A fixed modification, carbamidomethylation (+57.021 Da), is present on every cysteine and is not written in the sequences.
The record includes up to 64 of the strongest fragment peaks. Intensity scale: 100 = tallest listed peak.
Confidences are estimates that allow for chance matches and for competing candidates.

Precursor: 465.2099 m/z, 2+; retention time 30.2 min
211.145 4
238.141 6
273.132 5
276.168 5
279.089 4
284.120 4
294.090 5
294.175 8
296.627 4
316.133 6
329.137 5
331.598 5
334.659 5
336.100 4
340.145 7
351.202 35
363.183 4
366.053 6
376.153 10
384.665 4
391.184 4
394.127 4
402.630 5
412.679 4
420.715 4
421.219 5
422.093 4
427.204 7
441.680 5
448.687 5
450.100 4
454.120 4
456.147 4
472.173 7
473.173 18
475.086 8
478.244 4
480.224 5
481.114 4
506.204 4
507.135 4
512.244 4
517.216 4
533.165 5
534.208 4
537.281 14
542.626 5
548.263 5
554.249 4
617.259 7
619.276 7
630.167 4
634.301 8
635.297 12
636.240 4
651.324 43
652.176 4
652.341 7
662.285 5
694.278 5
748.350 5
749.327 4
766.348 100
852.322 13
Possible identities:
1. YDNWGFK (prob. 99%)
Modified residues: none | Chemical formula: C45H56N10O12 | Precursor error: -2.9 ppm | Explained intensity: 41% | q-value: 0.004 | Observed mass: 928.405 Da | Termini: one end was not made by the enzyme
Identified fragments:
276.168,y2-H2O+
351.202,y3+
537.281,y4+
634.301,y5-NH3+
636.240,b5+
651.324,y5+
749.327,y6-NH3+
766.348,y6+

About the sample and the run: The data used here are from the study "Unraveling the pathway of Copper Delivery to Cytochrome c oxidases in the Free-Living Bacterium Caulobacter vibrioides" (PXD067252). Organism: Caulobacter vibrioides NA1000. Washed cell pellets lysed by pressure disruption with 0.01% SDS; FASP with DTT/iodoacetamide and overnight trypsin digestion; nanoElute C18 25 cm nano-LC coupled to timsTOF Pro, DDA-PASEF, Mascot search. Conditions of this sample: strain: NA1000; material: whole cells. Digestion of the proteins employed trypsin. Source instrument: timsTOF Pro.